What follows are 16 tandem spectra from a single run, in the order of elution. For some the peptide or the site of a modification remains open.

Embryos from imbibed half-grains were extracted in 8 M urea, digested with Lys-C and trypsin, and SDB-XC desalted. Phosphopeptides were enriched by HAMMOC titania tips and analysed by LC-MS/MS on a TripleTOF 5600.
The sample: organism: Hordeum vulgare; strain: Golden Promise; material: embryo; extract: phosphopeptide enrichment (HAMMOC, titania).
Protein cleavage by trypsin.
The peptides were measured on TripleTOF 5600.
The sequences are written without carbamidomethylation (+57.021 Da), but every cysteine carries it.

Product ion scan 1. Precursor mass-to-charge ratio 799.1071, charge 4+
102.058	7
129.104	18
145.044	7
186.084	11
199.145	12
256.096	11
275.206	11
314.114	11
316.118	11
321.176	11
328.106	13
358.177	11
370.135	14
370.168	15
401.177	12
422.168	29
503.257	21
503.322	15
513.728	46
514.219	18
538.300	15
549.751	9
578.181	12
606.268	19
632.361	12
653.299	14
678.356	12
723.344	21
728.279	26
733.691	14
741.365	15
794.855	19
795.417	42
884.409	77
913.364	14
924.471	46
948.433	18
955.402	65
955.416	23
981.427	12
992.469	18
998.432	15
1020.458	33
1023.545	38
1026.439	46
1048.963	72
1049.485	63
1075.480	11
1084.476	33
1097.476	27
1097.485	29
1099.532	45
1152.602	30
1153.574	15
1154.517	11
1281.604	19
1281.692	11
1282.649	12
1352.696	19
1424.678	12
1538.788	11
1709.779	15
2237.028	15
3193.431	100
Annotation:
275.206  y2 +KK
503.322  y4 +EV
632.361  y5 +E
795.417  y6 +Y
924.471  y7 +E
1023.545  y8 +V
1281.604  y10 +EE
884.409  y16^2+
948.433  y17^2+ +Q
1020.458  y19^2+ +GS
1048.963  y20^2+ +G
1084.476  y21^2+ +A
955.402  b11
1026.439  b12 +A
513.728  b12^2+
1097.476  b13 +A
1154.517  b14 +G
606.268  b15^2+ +G
503.257  y8-18^2+
1075.480  y21-18^2+
794.855  precursor-17^4+
Proposed sequence: IGQHM[+15.9949]SGGGGGAAGGSQGGDDAAEEVEYEEVKK
How sure: 90%
Error: +2.9 ppm

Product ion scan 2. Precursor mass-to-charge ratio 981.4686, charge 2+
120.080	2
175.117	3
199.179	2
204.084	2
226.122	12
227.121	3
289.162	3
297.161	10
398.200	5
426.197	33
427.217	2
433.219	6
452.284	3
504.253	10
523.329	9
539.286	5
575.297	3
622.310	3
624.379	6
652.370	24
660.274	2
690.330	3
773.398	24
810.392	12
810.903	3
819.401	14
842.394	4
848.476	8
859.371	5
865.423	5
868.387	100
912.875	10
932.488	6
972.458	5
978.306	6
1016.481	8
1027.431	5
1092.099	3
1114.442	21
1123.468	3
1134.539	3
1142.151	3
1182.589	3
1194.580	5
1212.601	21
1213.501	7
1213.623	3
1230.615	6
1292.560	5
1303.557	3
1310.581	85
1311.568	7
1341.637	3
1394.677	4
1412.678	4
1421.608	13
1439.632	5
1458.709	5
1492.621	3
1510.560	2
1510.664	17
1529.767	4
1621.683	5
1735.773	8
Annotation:
175.117  y1 +R
289.162  y2 +N
433.219  y4 +SG
504.253  y5 +A
575.297  y6 +A
773.398  y8 +PT
1027.431  y10 +SS[+79.9663]
1114.442  y11 +S
1213.501  y12 +V
1310.581  y13 +P
1439.632  y14 +E
1510.664  y15 +A
1735.773  y17 +PQ
868.387  y17^2+
452.284  b4
523.329  b5 +A
652.370  b6 +E
848.476  b8 +PV
1458.709  b14
1016.481  y11-98
1212.601  y13-98
1292.560  y13-18
1341.637  y14-98
1421.608  y14-18
1412.678  y15-98
1492.621  y15-18
1621.683  y16-17
819.401  y17-98^2+
859.371  y17-18^2+
199.179  a2
624.379  a6
932.488  precursor-98^2+
972.458  precursor-18^2+
226.122  int PQ
426.197  int PQAE
Proposed sequence: ILPQAEPVSSS[+79.9663]PTAASGNR
How sure: 85%
Not ruled out: ILPQAEPVSS[+79.9663]SPTAASGNR, 10%
Error: -1.5 ppm

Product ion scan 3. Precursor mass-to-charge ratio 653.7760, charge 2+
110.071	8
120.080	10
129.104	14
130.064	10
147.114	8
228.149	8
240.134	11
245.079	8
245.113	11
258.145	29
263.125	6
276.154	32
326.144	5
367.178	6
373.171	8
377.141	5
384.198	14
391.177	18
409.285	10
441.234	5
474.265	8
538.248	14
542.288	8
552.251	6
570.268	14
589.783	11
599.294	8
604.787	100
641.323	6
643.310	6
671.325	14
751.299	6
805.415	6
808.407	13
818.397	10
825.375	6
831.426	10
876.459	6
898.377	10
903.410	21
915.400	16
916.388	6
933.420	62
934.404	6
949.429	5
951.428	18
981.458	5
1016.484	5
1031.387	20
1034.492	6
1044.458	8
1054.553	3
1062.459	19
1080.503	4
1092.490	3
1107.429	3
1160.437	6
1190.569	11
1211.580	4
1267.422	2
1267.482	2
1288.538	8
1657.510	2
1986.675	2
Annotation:
147.114  y1 +K
276.154  y2 +E
391.177  y3 +D
538.248  y4 +F
825.375  y6 +WT
228.149  b2 +RA
916.388  b7
1031.387  b8 +D
1160.437  b9 +E
258.145  y2-18
373.171  y3-18
384.198  b4-98
570.268  b5-98
671.325  b6-98
751.299  b6-18
818.397  b7-98
898.377  b7-18
933.420  b8-98
1062.459  b9-98
604.787  precursor-98^2+
120.080  immonium F
Proposed sequence: RASS[+79.9663]WTFDEK
How sure: 60%
Not ruled out: RAS[+79.9663]SWTFDEK, 35%

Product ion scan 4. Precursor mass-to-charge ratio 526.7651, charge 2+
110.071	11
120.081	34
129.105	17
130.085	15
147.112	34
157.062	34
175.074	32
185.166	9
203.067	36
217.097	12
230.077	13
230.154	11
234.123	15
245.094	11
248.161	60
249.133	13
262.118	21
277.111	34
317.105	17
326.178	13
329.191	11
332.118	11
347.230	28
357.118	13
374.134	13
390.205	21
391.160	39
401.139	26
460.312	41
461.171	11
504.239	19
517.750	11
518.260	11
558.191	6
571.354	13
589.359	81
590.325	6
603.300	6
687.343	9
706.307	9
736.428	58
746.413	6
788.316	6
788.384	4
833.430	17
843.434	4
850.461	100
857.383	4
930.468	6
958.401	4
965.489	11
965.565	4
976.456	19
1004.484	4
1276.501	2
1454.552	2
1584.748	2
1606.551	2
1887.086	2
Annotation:
147.112  y1 +K
248.161  y2 +T
347.230  y3 +V
460.312  y4 +L
589.359  y5 +E
736.428  y6 +F
850.461  y7 +N
965.489  y8 +D
203.067  b2 +SD
317.105  b3 +N
706.307  b6 +FEL
130.085  y1-17
230.154  y2-18
571.354  y5-18
833.430  y7-17
175.074  a2
518.260  precursor-17^2+
230.077  int DN
234.123  int NF-28
262.118  int NF
390.205  int FEL
391.160  int NFE
120.081  immonium F
Proposed sequence: SDNFELVTK
How sure: 99%
Error: -2.8 ppm

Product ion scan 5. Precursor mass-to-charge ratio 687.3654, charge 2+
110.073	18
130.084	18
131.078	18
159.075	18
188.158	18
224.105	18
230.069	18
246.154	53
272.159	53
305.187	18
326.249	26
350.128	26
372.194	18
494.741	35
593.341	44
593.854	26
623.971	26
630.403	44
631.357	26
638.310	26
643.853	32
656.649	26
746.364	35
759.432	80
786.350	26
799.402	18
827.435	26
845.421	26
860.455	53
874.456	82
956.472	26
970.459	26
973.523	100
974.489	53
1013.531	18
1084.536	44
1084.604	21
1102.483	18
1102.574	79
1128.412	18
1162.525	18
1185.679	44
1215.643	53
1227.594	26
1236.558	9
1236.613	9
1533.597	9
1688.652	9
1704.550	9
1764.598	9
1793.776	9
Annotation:
630.403  y5
759.432  y6 +E
874.456  y7 +D
973.523  y8 +V
1102.574  y9 +E
1215.643  y10 +L
643.853  y11^2+ +A
159.075  b2 +SA
272.159  b3 +L
1013.531  b9
1227.594  b11 +VD
130.084  y1-17
Proposed sequence: SALEVDEIRVDK
How sure: 99%
Error: -2.6 ppm

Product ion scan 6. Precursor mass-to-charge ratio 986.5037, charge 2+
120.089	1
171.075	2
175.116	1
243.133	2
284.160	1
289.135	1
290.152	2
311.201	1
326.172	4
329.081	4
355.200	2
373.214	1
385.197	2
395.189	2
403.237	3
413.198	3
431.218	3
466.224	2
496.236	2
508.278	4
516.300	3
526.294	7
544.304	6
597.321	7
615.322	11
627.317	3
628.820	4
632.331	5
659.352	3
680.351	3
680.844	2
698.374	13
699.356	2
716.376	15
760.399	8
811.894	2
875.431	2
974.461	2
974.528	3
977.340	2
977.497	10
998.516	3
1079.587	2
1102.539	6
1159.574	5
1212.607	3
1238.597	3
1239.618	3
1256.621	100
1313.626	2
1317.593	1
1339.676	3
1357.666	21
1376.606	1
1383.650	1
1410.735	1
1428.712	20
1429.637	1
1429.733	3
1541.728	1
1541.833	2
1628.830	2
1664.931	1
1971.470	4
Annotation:
175.116  y1 +R
403.237  y3 +LD
632.331  y5 +TQ
760.399  y6 +Q
875.431  y7 +D
1102.539  y9 +QV
1159.574  y10 +G
1256.621  y11 +P
628.820  y11^2+
1357.666  y12 +T
1428.712  y13 +A
1628.830  y15 +SL
243.133  b2 +EL
431.218  b4 +TS
544.304  b5 +L
716.376  b7 +AT
998.516  b10 +PGQ
1212.607  b12 +VD
1238.597  y11-18
1239.618  y11-17
1339.676  y12-18
326.172  b3-18
413.198  b4-18
526.294  b5-18
597.321  b6-18
698.374  b7-18
1079.587  b11-18
516.300  a5
977.497  precursor-18^2+
Proposed sequence: ELTSLATPGQVDQTQLDR
How sure: 99%
Error: +1.0 ppm

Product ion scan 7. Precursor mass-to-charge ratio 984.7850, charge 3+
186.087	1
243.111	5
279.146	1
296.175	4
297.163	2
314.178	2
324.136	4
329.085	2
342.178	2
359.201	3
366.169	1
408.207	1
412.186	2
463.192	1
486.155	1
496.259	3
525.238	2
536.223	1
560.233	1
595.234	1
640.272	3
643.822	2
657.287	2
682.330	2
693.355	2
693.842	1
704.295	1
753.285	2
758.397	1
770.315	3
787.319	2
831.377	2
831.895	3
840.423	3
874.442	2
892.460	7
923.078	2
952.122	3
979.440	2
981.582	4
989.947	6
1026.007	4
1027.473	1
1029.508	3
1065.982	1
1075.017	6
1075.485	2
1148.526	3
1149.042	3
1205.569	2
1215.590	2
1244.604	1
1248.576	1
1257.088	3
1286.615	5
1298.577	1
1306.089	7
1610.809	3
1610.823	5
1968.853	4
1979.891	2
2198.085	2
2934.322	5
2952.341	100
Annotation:
359.201  y3 +PSR
496.259  y4 +H
682.330  y6 +GE
892.460  y8 +PL
1029.508  y9 +H
1215.590  y11 +GE
1286.615  y12 +A
643.822  y12^2+
693.355  y13^2+ +V
1610.809  y16 +PGA
989.947  y19^2+ +SNS[+79.9663]
1148.526  y22^2+ +FGL
1205.569  y23^2+ +N
1306.089  y25^2+ +SN
186.087  b2 +AN
243.111  b3 +G
342.178  b4 +V
657.287  b7 +SNN
874.442  y8-18
840.423  y17-98^2+
1026.007  y21-98^2+
1065.982  y21-18^2+
2198.085  y22-98
1257.088  y25-98^2+
412.186  b5-17
525.238  b6-18
640.272  b7-17
1248.576  b26-98^2+
952.122  precursor-98^3+
2952.341  precursor
463.192  int SNNF
Proposed sequence: ANGVSNNFGLSNS[+79.9663]PGAVAGEHPLGEHPSR
How sure: 95%
Error: +0.7 ppm

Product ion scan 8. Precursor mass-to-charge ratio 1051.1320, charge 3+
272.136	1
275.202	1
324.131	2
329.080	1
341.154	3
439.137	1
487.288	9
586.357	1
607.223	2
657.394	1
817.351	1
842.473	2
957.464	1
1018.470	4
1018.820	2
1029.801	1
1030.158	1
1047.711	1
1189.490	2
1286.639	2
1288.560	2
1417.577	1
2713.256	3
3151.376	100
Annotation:
487.288  y4
586.357  y5 +V
657.394  y6 +A
842.473  y8 +NA
2713.256  y25
272.136  b2 +RD
439.137  b3 +S[+79.9663]
607.223  b5 +PA
1189.490  b10
1288.560  b11 +V
341.154  b3-98
1018.470  precursor-98^3+
1029.801  precursor-64^3+
3151.376  precursor
Proposed sequence: RDS[+79.9663]PAPINEEVEM[+15.9949]TEADDVDNAAVPDKK
How sure: 90%
Error: +1.3 ppm

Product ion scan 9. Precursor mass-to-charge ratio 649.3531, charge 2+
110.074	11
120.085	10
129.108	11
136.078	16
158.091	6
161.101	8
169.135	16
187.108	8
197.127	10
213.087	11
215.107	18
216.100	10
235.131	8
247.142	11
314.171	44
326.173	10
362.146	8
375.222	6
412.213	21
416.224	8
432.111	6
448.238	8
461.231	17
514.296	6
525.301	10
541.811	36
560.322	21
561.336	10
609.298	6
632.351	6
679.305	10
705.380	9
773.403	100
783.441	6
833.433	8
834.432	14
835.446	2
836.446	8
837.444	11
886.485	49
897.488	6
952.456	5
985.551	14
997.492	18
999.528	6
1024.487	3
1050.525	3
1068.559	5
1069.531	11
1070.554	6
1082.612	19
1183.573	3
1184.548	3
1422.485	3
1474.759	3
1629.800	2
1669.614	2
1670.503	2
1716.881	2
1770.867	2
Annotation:
448.238  y4
773.403  y7 +PDL
886.485  y8 +L
985.551  y9 +V
1082.612  y10 +P
541.811  y10^2+
216.100  b3 +SGA
412.213  b5 +PV
525.301  b6 +L
314.171  int LEA
Proposed sequence: SGAPVLPDLEATK
How sure: 90%
Error: -0.7 ppm

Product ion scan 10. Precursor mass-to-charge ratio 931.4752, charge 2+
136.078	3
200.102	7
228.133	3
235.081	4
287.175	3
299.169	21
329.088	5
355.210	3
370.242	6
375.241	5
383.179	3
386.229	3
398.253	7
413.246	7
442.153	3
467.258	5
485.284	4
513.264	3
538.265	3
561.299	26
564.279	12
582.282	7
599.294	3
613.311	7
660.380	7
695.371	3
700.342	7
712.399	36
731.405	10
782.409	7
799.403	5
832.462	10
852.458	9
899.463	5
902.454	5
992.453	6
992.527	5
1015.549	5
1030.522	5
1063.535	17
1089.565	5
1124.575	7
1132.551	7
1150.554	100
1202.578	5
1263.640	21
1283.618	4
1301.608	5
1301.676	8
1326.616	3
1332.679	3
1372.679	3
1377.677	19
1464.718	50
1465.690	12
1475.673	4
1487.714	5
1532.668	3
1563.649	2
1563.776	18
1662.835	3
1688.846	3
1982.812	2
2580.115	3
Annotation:
375.241  y3 +TVR
561.299  y5 +AD
660.380  y6 +V
731.405  y7 +A
832.462  y8 +T
1063.535  y10 +AC
1150.554  y11 +S
1263.640  y12 +I
1377.677  y13 +N
1464.718  y14 +S
1563.776  y15 +V
1662.835  y16 +V
200.102  b2 +AQ
299.169  b3 +V
712.399  b7
1202.578  b12
1301.676  b13 +V
1372.679  b14 +A
1487.714  b15 +D
1132.551  y11-18
467.258  b5-18
582.282  b6-17
695.371  b7-17
782.409  b8-17
852.458  b9-18
1283.618  b13-18
228.133  int QV
Proposed sequence: AQVVSNISACTAVADTVR
How sure: 99%
Error: -0.3 ppm

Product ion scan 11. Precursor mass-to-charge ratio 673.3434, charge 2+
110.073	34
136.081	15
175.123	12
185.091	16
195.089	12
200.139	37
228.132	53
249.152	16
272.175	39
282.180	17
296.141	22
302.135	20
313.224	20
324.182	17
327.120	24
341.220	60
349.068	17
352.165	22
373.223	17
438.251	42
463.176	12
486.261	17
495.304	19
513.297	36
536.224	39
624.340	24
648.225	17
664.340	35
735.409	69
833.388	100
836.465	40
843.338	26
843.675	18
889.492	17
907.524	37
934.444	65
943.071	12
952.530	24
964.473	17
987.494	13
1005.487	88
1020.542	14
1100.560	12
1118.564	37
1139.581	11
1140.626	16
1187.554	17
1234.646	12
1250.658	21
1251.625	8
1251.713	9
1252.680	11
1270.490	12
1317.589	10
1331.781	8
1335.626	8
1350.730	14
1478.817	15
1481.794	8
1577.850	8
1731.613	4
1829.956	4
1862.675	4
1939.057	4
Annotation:
272.175  y2 +PR
536.224  y4 +PS[+79.9663]
833.388  y7 +PTV
934.444  y8 +T
1005.487  y9 +A
1118.564  y10 +L
228.132  b2 +NL
341.220  b3 +L
513.297  b5 +AT
907.524  b9
438.251  y4-98
735.409  y7-98
836.465  y8-98
1100.560  y10-18
200.139  a2
313.224  a3
664.340  precursor-18^2+
Proposed sequence: NLLATPTVPS[+79.9663]PR
How sure: 90%
Error: -6.0 ppm

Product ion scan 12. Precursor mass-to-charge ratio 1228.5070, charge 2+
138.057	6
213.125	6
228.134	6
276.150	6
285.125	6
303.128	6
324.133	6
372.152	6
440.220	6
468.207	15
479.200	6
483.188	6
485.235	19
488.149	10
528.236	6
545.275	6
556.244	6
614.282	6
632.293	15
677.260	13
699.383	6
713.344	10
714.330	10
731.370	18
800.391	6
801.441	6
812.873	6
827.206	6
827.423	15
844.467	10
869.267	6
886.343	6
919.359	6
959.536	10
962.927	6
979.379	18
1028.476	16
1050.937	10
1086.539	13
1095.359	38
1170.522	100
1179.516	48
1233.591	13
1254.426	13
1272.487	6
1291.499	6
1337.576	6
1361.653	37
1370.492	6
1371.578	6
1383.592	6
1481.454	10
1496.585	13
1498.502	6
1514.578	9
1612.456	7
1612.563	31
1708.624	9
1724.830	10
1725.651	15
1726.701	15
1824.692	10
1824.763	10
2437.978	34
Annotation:
869.267  y7
1095.359  y9 +PE
1498.502  y12 +QM[+15.9949]Q
1612.563  y13 +N
1725.651  y14 +L
1824.692  y15 +V
228.134  b2 +NL
485.235  b5 +EGA
632.293  b6 +F
731.370  b7 +V
844.467  b8 +L
1086.539  b10 +NQ
1233.591  b11 +M[+15.9949]
1361.653  b12 +Q
1724.830  b15 +PEH
1028.476  b18^2+ +DES
303.128  y3-98
1272.487  y11-98
1514.578  y13-98
1708.624  y14-17
1726.701  y15-98
468.207  b5-17
614.282  b6-18
827.423  b8-17
1179.516  precursor-98^2+
Proposed sequence: NLEGAFVLNQM[+15.9949]QPEHDESS[+79.9663]SQ
How sure: 50%
Not ruled out: NLEGAFVLNQM[+15.9949]QPEHDESSS[+79.9663]Q, 35%; NLEGAFVLNQM[+15.9949]QPEHDES[+79.9663]SSQ, 15%

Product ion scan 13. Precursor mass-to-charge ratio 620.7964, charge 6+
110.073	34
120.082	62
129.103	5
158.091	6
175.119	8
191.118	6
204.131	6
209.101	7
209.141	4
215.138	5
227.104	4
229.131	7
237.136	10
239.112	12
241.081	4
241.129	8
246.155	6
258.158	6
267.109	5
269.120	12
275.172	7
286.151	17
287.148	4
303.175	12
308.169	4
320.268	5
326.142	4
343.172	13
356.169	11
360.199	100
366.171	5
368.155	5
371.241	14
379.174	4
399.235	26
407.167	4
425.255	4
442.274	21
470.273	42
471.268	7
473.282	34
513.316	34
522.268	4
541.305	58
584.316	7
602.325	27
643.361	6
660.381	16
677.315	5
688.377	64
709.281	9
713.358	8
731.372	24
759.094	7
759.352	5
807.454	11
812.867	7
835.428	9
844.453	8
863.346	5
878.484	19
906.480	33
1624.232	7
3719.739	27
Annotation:
175.119  y1 +R
246.155  y2 +A
303.175  y3 +G
360.199  y4 +G
473.282  y5 +I
602.325  y6 +E
731.372  y7 +E
844.453  y8 +I
1624.232  b28^2+
158.091  y1-17
229.131  y2-17
286.151  y3-17
343.172  y4-17
584.316  y6-18
713.358  y7-18
379.174  b7-17^2+
3719.739  precursor
209.141  int HV-28
237.136  int HV
239.112  int TH
267.109  int HE
308.169  int AHV
356.169  int FAH
368.155  int THE
399.235  int REI
470.273  int REIA
471.268  int GKRE
110.073  immonium H
120.082  immonium F
Proposed sequence: TTDDGKREIAAFFAHVTHETGHMCYIEEIGGAR
How sure: 90%
Error: +2.4 ppm

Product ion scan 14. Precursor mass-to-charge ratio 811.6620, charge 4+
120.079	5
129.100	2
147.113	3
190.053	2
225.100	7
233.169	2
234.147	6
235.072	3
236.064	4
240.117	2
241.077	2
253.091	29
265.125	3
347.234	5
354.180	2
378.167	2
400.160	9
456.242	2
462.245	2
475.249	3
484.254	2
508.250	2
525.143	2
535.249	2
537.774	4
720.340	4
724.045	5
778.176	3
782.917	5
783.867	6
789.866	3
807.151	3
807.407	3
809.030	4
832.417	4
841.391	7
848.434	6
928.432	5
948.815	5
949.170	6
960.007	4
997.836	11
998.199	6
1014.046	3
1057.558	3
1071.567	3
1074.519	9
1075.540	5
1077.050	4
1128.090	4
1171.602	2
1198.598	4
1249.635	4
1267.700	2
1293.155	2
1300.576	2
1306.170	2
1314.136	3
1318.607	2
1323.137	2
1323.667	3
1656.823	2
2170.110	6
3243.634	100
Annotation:
147.113  y1 +K
234.147  y2 +S
347.234  y3 +I
720.340  y6 +EED
848.434  y7 +K
1074.519  y9 +PE
537.774  y9^2+
948.815  y23^3+
997.836  y24^3+ +F
253.091  b2 +DH
400.160  b3 +F
2170.110  b17
724.045  b17^3+
1198.598  b19^2+ +PE
960.007  y17-17^2+
1077.050  b17-17^2+
225.100  a2
807.151  precursor-18^4+
807.407  precursor-17^4+
3243.634  precursor
456.242  int TPEK
120.079  immonium F
Proposed sequence: DHFYQFQWRPRPPSLLTPEKEEDISK
How sure: 90%
Error: +1.2 ppm

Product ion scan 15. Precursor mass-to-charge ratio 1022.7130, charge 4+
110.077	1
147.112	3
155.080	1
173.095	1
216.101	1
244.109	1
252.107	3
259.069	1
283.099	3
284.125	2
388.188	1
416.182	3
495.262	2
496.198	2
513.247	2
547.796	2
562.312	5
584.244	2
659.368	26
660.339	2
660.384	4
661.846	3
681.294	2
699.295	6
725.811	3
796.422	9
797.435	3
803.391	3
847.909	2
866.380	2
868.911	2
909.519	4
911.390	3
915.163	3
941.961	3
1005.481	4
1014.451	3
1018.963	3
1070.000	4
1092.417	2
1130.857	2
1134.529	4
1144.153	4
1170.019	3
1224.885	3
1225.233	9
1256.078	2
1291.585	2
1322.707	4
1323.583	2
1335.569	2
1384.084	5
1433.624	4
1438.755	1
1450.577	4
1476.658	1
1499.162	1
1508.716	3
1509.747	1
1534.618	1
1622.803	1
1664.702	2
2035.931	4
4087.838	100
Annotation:
147.112  y1 +K
562.312  y6
659.368  y7 +P
796.422  y8 +H
909.519  y9 +I
547.796  y11^2+ +GQ
1322.707  y13 +NN
661.846  y13^2+
1508.716  y15 +AD
1622.803  y16 +N
1005.481  y20^2+
1070.000  y21^2+ +E
1134.529  y22^2+ +E
1224.885  y36^3+
173.095  b2 +AT
416.182  b4 +EN
699.295  b7 +PAD
1335.569  b13
725.811  b14^2+ +D
803.391  y16-17^2+
155.080  b2-18
284.125  b3-18
496.198  b5-17
681.294  b7-18
866.380  b9-18
Proposed sequence: ATENPADNAAHKDDQGNAEEQSTANADNNGQIHPGASTVK
How sure: 90%
Error: +2.3 ppm

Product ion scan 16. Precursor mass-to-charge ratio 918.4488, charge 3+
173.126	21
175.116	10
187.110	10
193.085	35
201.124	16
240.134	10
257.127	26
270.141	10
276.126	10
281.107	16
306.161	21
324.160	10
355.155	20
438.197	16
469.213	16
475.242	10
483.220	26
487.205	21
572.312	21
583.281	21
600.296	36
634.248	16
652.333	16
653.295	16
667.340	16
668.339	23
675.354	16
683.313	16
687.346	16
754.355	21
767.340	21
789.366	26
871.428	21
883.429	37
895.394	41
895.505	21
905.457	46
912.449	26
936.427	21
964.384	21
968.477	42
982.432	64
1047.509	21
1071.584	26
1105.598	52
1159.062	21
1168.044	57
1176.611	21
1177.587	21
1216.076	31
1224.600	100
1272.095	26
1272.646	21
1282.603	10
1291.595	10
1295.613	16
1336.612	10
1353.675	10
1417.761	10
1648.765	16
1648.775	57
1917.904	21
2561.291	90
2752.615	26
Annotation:
193.085  y2 +SS
306.161  y3 +I
905.457  y9
1176.611  y12 +ASL
1417.761  y14 +QL
653.295  b6
767.340  b7 +N
895.394  b8 +Q
982.432  b9 +S
1336.612  b12 +PEQ
789.366  b14^2+ +QL
1648.765  b15 +A
968.477  b18^2+ +SLS
1168.044  b22^2+
1224.600  b23^2+ +L
2561.291  b24 +I
1272.646  y13-17
1917.904  b18-18
1159.062  b22-18^2+
1216.076  b23-17^2+
912.449  precursor-18^3+
173.126  int SL-28
201.124  int SL
483.220  int PEQQ
667.340  int PEQQLA
Proposed sequence: SAQQHTNQSPEQQLASLSLNDGLISS
How sure: 90%
Error: -0.7 ppm